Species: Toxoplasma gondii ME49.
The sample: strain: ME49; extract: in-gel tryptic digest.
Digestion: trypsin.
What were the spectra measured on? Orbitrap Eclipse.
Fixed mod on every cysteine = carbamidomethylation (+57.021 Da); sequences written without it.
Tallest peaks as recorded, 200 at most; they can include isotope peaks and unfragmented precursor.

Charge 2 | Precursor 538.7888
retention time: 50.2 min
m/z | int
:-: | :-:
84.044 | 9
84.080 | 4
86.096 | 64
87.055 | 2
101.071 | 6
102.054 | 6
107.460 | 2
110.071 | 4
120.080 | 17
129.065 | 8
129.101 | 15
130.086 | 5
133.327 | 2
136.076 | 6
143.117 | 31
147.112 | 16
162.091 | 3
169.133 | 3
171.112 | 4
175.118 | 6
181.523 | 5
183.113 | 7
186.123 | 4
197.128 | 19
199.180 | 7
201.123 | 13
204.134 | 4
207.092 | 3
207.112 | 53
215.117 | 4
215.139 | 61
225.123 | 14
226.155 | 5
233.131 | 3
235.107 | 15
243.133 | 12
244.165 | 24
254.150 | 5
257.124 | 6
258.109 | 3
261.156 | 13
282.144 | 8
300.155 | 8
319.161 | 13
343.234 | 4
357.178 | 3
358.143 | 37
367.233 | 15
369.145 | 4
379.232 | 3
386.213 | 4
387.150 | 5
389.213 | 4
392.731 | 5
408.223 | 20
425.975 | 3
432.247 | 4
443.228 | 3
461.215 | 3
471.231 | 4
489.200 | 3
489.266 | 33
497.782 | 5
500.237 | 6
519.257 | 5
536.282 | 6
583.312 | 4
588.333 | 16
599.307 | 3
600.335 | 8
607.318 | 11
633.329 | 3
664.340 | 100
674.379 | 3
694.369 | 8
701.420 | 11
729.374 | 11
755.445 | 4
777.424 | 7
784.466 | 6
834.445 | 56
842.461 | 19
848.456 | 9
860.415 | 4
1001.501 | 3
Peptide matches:
* EIGIGAQFGGK (99%)
Modifications: none | Formula: C48H77N13O15 | Bond coverage: 9 of 10 | Protein match: Fumarate hydratase (TGME49_267330, S8EVV6) | Precursor neutral mass: 1075.563 Da | Residues the ladder does not order: E1-I2
Explained peaks: {"147.112": "y1 +K", "204.134": "y2 +G", "261.156": "y3 +G", "408.223": "y4 +F", "536.282": "y5 +Q", "607.318": "y6 +A", "664.340": "y7 +G", "777.424": "y8 +I", "389.213": "y8^2", "834.445": "y9 +G", "243.133": "b2 +EI", "300.155": "b3 +G", "129.101": "y1-18", "130.086": "y1-17", "186.123": "y2-18", "519.257": "y5-17", "225.123": "b2-18", "282.144": "b3-18", "102.054": "a1", "215.139": "a2", "129.065": "int. GA", "143.117": "int. IG-28", "171.112": "int. IG", "257.124": "int. GAQ", "84.044": "E-18 immonium", "84.080": "K-17 immonium", "86.096": "L/I immonium", "101.071": "Q immonium", "120.080": "F immonium"}